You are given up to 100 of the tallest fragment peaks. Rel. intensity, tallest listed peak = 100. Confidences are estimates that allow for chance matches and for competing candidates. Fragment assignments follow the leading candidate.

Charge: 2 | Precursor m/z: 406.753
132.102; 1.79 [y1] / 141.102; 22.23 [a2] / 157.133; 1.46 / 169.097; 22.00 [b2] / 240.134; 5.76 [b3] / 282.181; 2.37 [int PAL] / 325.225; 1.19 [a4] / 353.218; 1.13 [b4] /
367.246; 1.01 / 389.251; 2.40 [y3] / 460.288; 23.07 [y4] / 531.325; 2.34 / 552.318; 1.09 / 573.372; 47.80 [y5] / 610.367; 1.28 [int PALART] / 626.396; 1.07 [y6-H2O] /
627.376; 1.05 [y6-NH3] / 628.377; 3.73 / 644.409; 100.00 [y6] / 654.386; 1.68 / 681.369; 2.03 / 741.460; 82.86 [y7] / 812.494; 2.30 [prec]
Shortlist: {"APALARTL": "confident, 98%"}
Calculated monoisotopic mass: 811.4916 Da; Matched intensity: 96%; Backbone bonds with an ion: 6 of 7; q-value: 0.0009; From protein: Tonsoku-like protein (TONSL, Q96HA7); Observed mass: 811.491 Da

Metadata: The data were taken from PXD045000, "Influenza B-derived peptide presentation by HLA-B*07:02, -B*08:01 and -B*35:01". Taxon: Homo sapiens. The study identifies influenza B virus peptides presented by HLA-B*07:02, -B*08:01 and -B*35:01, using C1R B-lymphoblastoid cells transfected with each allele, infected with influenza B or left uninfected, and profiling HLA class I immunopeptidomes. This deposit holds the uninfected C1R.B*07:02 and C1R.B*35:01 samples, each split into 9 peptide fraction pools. Experimental condition: strain: C1R.B*07:02; material: B-lymphoblastoid cells; genotype: transfected with HLA-B*07:02; treatment: uninfected; extract: HLA class I peptides immunopurified with W6/32 antibody; fraction: pool 4. There was no protease digestion in this experiment. Run on Q Exactive.